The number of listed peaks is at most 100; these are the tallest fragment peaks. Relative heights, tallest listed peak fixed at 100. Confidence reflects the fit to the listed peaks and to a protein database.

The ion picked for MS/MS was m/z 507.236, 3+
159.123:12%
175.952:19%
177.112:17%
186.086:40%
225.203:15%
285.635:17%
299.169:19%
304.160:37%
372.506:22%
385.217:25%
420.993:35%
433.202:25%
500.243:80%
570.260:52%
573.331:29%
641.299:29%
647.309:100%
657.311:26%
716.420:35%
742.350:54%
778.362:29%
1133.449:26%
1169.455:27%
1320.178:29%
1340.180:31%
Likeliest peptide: RIDDFMTAHEER, probability 99%
Modified residues: none; Calculated mass: 1518.6885 Da; Share of listed intensity explained: 50%; Bonds covered: 8 of 11; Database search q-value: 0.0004
Matched peaks: y4++ (285.635) | y2 (304.160) | b3 (385.217) | y3 (433.202) | b4 (500.243) | y4 (570.260) | y5 (641.299) | b5 (647.309) | y6 (742.350)

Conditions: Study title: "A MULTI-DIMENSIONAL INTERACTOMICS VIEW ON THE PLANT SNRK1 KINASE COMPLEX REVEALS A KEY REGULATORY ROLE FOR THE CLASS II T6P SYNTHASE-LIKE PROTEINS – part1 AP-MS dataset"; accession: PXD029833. Sample origin: Arabidopsis thaliana. Proteolysis: trypsin.